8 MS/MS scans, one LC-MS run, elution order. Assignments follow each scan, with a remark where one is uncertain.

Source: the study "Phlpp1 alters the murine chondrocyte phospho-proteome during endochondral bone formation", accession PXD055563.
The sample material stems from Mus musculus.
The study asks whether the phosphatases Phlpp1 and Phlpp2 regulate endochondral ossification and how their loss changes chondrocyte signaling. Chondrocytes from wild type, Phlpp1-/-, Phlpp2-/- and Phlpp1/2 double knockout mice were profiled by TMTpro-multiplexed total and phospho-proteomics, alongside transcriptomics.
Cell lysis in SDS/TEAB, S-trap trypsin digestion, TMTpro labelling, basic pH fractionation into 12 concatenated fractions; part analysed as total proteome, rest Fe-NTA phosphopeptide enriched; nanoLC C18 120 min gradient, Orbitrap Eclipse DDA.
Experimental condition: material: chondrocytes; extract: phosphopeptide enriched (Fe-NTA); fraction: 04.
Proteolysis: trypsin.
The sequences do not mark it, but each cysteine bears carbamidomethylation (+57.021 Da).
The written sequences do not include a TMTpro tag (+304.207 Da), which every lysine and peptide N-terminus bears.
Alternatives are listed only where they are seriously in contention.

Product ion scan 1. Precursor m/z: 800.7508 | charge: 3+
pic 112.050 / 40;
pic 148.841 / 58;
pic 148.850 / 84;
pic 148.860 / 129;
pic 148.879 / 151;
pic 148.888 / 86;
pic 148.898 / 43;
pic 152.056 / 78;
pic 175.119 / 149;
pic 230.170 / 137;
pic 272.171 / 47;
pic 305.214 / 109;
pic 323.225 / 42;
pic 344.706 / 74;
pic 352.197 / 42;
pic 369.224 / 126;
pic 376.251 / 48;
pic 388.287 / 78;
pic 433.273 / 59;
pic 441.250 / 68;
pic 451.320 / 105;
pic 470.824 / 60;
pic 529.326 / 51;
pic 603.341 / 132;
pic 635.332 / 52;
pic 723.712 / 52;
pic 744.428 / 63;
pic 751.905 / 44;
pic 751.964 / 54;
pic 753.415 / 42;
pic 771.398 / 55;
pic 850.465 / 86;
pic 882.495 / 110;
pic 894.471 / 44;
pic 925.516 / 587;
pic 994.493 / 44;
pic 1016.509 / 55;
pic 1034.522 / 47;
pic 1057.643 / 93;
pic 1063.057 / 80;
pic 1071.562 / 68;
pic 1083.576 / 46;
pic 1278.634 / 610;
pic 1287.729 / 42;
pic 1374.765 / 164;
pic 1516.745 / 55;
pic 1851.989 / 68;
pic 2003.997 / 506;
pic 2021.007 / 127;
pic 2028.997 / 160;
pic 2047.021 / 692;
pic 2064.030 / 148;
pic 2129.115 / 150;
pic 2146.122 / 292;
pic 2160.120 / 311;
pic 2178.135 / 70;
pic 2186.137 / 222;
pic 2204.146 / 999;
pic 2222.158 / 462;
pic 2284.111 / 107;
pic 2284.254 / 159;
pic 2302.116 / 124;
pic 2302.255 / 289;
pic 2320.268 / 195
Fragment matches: {"y1+ +R": 175.119, "y2+ +P": 272.171, "y3+ +P": 369.224, "y7+": 1057.643, "y7++": 529.326, "y9+ +TE": 1287.729, "y10+ +S": 1374.765, "y11++ +I": 744.428, "y13++ +PD": 850.465, "b1+ +Q": 433.273, "b13++": 1016.509, "y3-NH3+": 352.197, "b3-H3PO4+": 603.341, "tag ion": 305.214}
ID: QTS(+79.97)PDISTEGAQKPPR
Est. probability: 70%
Other contenders: QT(+79.97)SPDISTEGAQKPPR 20%
Positional isomers that this scan does not fully resolve.

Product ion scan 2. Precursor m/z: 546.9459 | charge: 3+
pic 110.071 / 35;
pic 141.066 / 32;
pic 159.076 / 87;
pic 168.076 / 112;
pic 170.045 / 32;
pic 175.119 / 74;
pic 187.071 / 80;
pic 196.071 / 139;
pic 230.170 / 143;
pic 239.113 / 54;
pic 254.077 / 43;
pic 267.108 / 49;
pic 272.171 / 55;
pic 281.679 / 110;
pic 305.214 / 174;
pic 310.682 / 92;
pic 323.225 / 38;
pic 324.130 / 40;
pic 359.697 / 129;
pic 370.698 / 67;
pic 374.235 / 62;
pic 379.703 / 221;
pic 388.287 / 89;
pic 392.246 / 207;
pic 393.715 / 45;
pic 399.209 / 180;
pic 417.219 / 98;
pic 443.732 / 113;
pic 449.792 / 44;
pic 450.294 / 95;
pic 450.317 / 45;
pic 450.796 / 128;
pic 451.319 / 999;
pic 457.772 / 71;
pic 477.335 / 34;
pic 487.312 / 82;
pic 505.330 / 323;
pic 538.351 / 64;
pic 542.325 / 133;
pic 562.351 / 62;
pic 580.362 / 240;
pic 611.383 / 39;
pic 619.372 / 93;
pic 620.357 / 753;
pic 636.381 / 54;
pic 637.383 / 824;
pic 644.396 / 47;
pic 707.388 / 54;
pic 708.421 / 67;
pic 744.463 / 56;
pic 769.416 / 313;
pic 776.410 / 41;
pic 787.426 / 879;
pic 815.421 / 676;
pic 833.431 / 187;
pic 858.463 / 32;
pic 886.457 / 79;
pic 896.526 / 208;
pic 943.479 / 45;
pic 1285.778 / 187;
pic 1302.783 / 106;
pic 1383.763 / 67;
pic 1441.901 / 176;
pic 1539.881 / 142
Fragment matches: {"y1+ +K": 451.319, "y2+ +E": 580.362, "y3+ +G": 637.383, "y4+ +A": 708.421, "b1+ +S": 392.246, "b2+ +L": 505.330, "b3+ +D": 620.357, "b4+ +S": 707.388, "y2-H2O+": 562.351, "y2-H2O++": 281.679, "y3-H2O+": 619.372, "y3-NH3++": 310.682, "b5-H3PO4+": 776.410, "b6-H3PO4+": 833.431, "a2+": 477.335, "internal-GE-CO": 159.076, "internal-GE": 187.071, "tag ion": 305.214}
ID: SLDSS(+79.97)GAGEK
Est. probability: 98%
Molecular formula: C53[13C]14H114N13[15N]4O27P | Precursor mass error: -0.0 ppm | Stretches of unproven order: S5-G6

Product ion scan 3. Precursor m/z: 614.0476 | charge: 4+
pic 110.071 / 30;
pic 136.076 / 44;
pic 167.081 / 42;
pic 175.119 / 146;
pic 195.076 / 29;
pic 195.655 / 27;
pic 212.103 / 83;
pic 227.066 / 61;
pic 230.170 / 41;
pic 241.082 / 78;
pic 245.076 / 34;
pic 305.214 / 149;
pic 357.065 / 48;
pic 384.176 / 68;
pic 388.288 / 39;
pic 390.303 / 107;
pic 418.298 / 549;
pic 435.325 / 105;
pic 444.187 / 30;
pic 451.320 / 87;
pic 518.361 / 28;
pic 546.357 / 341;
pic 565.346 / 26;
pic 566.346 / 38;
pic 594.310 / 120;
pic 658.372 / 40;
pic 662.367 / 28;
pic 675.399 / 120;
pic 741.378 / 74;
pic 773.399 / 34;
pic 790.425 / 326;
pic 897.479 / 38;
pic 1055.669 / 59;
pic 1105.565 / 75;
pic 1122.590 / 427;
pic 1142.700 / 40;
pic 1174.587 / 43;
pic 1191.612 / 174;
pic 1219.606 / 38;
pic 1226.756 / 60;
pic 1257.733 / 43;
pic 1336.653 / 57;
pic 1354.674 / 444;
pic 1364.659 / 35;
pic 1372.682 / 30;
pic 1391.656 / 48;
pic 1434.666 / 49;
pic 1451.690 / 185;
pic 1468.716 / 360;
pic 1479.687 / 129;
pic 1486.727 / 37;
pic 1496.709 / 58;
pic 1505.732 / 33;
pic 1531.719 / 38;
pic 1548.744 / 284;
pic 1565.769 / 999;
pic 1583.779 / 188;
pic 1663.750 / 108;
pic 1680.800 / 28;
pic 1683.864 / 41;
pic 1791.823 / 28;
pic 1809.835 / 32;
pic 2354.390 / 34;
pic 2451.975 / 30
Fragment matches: {"y1+ +R": 175.119, "y5+": 594.310, "y6+ +F": 741.378, "y7+ +R": 897.479, "y9+ +PQ": 1122.590, "y13+": 1663.750, "b1+ +L": 418.298, "b2+ +Q": 546.357, "b3+ +E": 675.399, "b4+ +D": 790.425, "y9-NH3+": 1105.565, "y10-H3PO4+": 1191.612, "y11-H3PO4+": 1354.674, "y12-H3PO4+": 1468.716, "y13-H3PO4+": 1565.769, "y14-H3PO4+": 1680.800, "y15-H3PO4+": 1809.835, "b3-NH3+": 658.372, "b4-NH3+": 773.399, "a1+": 390.303, "a2+": 518.361, "internal-PN": 212.103, "internal-ED-H2O": 227.066, "internal-ED": 245.076, "imm. H": 110.071, "imm. Y": 136.076, "tag ion": 305.214}
ID: LQEDPNYS(+79.97)PQRFPNAHR
Est. probability: 99%
Molecular formula: C98[13C]7H159N30[15N]2O34P | Precursor mass error: +0.1 ppm | Stretches of unproven order: P5-S8, P9-Q10, P13-H16

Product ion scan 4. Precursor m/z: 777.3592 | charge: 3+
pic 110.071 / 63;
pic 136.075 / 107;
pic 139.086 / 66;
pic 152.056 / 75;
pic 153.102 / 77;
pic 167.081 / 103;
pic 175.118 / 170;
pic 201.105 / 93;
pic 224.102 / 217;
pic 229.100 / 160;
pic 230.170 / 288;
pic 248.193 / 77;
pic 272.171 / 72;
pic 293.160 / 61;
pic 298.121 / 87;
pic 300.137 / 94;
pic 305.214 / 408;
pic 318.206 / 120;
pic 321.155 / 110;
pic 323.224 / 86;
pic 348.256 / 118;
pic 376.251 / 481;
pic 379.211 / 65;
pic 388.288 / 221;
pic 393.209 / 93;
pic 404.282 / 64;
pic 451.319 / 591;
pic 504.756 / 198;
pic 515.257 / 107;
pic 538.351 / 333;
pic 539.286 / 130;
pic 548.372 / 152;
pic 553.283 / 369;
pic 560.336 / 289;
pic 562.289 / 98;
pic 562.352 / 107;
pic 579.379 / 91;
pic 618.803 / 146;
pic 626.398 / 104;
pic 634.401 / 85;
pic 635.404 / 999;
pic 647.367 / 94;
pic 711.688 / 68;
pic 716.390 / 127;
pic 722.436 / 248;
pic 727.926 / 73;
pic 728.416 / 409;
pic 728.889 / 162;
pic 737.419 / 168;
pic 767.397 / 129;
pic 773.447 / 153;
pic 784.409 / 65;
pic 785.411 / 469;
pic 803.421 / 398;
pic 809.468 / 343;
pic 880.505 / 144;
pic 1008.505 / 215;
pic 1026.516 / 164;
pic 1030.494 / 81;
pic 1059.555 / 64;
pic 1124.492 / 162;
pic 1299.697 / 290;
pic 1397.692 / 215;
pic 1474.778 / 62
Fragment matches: {"y1+ +K": 451.319, "y2+ +S": 538.351, "y3+ +P": 635.404, "y3++": 318.206, "y4+ +S": 722.436, "y5+ +S": 809.468, "y6+ +A": 880.505, "b1+ +A": 376.251, "b3+ +PS": 560.336, "b4+ +S": 647.367, "b5-H2O+": 716.390, "b6-H3PO4+": 803.421, "b9-H3PO4+": 1124.492, "a1+": 348.256, "internal-PMA": 300.137, "tag ion": 305.214}
ID: APSSSS(+79.97)PGS(+79.97)PMASSPSK
Est. probability: 65%
Other contenders: APSSS(+79.97)SPGS(+79.97)PMASSPSK 35%
Positional isomers that this scan does not fully resolve.

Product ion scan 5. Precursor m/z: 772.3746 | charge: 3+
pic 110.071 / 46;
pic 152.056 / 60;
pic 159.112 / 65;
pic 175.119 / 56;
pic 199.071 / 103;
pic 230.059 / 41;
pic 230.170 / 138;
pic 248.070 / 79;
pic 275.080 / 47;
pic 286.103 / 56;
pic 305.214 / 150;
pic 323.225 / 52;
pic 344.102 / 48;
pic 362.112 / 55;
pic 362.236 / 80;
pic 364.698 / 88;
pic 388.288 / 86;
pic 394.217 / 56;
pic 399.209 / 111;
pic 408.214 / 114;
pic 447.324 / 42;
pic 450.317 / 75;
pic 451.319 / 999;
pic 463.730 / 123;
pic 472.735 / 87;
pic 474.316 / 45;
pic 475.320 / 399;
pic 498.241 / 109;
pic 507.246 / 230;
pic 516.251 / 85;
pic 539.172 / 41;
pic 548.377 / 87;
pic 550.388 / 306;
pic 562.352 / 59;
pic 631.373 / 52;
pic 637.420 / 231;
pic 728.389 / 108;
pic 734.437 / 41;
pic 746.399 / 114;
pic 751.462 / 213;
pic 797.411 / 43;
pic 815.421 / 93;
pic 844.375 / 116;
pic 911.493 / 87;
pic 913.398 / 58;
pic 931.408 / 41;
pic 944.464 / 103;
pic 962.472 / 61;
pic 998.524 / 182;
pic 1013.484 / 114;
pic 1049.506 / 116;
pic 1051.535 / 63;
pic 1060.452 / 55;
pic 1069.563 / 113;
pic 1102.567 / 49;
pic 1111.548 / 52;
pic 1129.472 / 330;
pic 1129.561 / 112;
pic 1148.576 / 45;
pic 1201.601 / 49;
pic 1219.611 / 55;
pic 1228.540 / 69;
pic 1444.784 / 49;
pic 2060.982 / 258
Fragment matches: {"y1+ +K": 451.319, "y2+ +V": 550.388, "y3+ +S": 637.420, "y4+ +N": 751.462, "y5+ +C": 911.493, "y6+ +S": 998.524, "y7+ +A": 1069.563, "b1+ +G": 362.236, "b2+ +I": 475.320, "b3+ +S": 562.352, "b5+ +S(+79.97)D": 844.375, "b6+ +S": 931.408, "b7+ +E": 1060.452, "y4-NH3+": 734.437, "b4-H3PO4+": 631.373, "b5-H3PO4+": 746.399, "b6-H2O+": 913.398, "b7-H3PO4+": 962.472, "b8-H3PO4+": 1049.506, "b8-H2O+": 1129.472, "b9-H3PO4+": 1148.576, "b9-H2O+": 1228.540, "b10-H3PO4+": 1219.611, "a2+": 447.324, "internal-SC-H2O": 230.059, "internal-SC": 248.070, "internal-CN": 275.080, "internal-SCN-H2O": 344.102, "internal-SCN": 362.112, "tag ion": 305.214}
ID: GISS(+79.97)DSESVASCNSVK
Est. probability: 95%
Molecular formula: C79[13C]14H158N21[15N]4O38PS | Precursor mass error: +0.5 ppm | Stretches of unproven order: S4-D5, S8-V9

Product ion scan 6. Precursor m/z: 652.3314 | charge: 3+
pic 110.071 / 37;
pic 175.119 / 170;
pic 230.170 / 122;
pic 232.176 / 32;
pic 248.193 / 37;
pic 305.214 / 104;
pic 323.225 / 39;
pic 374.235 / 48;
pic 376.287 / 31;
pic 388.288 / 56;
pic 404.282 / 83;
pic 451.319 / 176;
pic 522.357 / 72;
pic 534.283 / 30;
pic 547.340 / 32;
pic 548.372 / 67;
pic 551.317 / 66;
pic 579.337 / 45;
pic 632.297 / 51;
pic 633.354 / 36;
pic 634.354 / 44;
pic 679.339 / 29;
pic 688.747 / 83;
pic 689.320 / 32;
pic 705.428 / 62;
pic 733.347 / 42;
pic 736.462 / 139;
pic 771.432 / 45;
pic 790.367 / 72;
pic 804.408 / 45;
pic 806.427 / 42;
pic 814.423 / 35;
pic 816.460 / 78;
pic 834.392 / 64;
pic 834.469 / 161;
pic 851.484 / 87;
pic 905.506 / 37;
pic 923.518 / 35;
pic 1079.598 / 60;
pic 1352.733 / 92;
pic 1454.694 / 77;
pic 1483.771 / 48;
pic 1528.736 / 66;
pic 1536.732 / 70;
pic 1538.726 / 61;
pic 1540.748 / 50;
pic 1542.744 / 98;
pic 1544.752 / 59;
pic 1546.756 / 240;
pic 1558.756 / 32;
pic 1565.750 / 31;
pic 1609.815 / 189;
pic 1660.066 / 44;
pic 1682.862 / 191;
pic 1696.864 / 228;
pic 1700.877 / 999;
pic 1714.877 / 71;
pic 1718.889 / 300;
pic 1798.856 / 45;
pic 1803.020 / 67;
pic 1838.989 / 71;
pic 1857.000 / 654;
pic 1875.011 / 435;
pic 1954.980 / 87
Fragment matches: {"y1+ +R": 175.119, "y3+ +KE": 736.462, "y4+ +D": 851.484, "y6+ +VE": 1079.598, "y8++ +SV": 633.354, "y9+ +S": 1352.733, "y10+ +M": 1483.771, "y4-NH3+": 834.469, "b4-H3PO4+": 679.339, "precursor+": 1954.980, "tag ion": 305.214}
ID: S(+79.97)MSSVVEDKER
Est. probability: 85%
Other contenders: anything else 15%
Molecular formula: C66[13C]14H138N17[15N]4O30PS | Precursor mass error: -0.2 ppm | Stretches of unproven order: S4-V5, V6-E7, K9-E10

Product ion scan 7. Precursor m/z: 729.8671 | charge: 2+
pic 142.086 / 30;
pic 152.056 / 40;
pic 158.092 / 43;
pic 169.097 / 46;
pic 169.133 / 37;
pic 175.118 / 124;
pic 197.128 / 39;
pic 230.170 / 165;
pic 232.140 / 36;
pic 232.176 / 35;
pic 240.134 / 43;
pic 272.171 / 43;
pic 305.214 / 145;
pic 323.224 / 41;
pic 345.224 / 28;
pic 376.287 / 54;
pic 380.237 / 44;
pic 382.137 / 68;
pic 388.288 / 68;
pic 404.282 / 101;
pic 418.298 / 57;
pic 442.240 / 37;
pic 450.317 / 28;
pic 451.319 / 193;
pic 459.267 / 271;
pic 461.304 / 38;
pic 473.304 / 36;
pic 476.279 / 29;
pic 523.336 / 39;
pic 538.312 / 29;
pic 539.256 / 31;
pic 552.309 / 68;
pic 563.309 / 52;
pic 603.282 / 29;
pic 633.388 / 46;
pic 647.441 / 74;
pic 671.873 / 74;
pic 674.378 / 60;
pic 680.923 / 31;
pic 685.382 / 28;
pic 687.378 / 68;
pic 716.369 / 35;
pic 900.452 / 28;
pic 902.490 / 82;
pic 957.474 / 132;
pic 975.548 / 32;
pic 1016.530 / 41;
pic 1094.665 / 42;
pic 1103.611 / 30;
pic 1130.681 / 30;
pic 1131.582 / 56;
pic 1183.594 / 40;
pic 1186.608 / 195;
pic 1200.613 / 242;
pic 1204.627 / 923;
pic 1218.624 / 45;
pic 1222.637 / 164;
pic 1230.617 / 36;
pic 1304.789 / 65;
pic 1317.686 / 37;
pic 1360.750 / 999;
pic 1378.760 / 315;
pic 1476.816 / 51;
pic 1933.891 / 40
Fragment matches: {"y1+ +R": 175.118, "y2+ +G": 232.140, "y3+ +L": 345.224, "y4+ +N": 459.267, "y6+ +LD": 687.378, "b1+ +V": 404.282, "b2+ +G": 461.304, "y1-NH3+": 158.092, "y4-NH3+": 442.240, "y9-H3PO4+": 900.452, "y10-H3PO4+": 957.474, "b5-H3PO4+": 674.378, "b7-H3PO4+": 902.490, "b8-H3PO4+": 1016.530, "a1+": 376.287, "tag ion": 305.214}
ID: VGSGS(+79.97)LDNLGR
Est. probability: 60%
Other contenders: VGS(+79.97)GSLDNLGR 40%
Positional isomers that this scan does not fully resolve.

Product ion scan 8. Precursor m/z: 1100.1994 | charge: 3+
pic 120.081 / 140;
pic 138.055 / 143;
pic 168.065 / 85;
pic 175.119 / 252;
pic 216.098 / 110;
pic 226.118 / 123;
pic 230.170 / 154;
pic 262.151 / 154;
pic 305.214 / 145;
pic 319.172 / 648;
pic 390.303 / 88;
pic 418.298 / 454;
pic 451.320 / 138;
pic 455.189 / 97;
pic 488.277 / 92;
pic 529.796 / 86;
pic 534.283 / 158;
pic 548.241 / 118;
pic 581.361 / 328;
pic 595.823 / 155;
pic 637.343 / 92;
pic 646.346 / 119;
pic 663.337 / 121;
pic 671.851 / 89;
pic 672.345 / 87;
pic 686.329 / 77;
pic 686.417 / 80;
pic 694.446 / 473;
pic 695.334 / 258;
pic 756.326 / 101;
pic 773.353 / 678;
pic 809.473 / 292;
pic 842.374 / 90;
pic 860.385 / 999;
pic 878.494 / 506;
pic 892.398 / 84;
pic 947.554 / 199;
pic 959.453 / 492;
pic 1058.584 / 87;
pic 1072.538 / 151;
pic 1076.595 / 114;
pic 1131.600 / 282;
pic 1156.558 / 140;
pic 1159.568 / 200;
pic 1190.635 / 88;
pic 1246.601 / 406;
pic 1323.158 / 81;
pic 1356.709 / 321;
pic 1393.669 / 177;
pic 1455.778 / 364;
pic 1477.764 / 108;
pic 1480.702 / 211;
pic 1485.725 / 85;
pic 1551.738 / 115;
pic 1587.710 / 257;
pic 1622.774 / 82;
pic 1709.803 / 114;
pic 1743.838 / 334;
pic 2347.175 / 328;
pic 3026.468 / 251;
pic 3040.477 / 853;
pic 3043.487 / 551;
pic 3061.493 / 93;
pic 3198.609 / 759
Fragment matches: {"y1+ +R": 175.119, "y2+ +S": 262.151, "y3+ +G": 319.172, "y6+ +GGD": 548.241, "y8+ +PQ": 773.353, "y9+ +S": 860.385, "y10+ +V": 959.453, "y11+ +L": 1072.538, "y12+ +S": 1159.568, "y13+ +S": 1246.601, "y14+ +F": 1393.669, "y15+ +S": 1480.702, "y16+ +A": 1551.738, "y17+ +A": 1622.774, "y18+ +S": 1709.803, "b1+ +I": 418.298, "b2+ +Y": 581.361, "b3+ +I": 694.446, "b4+ +D": 809.473, "y8-NH3+": 756.326, "y9-H2O+": 842.374, "b5-H3PO4+": 878.494, "b7-H3PO4+": 1076.595, "b7-H2O+": 1156.558, "b8-H3PO4+": 1190.635, "b28-H3PO4+": 3026.468, "a1+": 390.303, "internal-TN": 216.098, "internal-PQ": 226.118, "internal-PQGGD": 455.189, "imm. F": 120.081, "tag ion": 305.214}
ID: IYIDS(+79.97)PTNTSISAASFSSLVSPQGGDGSR
Est. probability: 99%
Molecular formula: C132[13C]7H222N35[15N]2O53P | Precursor mass error: +1.1 ppm | Stretches of unproven order: S5-I11, P22-Q23, G24-D26